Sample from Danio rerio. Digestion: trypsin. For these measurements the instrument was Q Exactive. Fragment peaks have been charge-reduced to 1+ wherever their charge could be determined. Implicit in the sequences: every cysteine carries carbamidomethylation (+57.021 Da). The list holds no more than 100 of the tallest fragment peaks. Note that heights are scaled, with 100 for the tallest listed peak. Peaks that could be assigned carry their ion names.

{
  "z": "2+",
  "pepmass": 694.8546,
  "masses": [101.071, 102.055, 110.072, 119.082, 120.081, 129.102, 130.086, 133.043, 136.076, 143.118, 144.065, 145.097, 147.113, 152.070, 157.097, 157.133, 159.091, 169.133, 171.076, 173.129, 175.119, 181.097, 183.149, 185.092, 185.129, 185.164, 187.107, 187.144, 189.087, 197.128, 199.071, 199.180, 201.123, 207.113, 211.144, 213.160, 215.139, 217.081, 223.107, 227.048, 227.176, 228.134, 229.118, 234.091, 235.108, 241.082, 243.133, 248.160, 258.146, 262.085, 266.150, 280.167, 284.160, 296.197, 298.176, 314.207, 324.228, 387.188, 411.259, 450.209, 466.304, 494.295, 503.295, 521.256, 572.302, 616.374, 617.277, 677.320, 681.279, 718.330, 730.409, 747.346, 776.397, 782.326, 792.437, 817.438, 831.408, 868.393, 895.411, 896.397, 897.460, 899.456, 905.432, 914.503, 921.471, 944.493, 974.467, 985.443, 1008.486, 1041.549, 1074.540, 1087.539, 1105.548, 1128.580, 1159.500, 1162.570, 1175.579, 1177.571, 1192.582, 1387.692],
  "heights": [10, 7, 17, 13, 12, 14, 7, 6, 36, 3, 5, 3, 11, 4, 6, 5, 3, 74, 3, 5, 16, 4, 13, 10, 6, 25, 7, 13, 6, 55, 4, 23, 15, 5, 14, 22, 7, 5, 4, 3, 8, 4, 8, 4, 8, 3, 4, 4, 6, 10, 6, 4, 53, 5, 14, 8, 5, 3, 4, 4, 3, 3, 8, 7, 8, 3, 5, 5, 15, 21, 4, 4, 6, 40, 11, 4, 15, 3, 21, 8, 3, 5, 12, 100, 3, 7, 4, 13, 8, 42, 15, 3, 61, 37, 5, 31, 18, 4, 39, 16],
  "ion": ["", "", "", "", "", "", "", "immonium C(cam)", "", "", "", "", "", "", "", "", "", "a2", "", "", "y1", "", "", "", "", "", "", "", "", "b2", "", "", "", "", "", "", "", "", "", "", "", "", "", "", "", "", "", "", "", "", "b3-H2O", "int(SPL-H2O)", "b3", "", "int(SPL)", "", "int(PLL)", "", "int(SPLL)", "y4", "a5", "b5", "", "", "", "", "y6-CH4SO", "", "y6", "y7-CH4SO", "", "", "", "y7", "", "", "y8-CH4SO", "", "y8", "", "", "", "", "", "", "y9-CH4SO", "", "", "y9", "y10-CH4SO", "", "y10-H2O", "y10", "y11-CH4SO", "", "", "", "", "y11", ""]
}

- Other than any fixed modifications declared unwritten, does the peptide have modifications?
  Yes. What should be reported: oxidation on M11.

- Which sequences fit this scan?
    PVSPLLTCAGM(ox)AR	confident, 99%

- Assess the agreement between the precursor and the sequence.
  The m/z should be 694.8549 in theory, so the error is -0.4 ppm.

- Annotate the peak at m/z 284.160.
  m/z 284.160 is assigned as b3, that is, the first 3 residues (PVS), charge 1+.

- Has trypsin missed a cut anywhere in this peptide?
  No missed sites.

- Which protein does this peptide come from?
  Creatine kinase U-type, mitochondrial (ckmt1, Q7ZUN7), residues 231 to 243 (not unique: other genes encoding it, 1).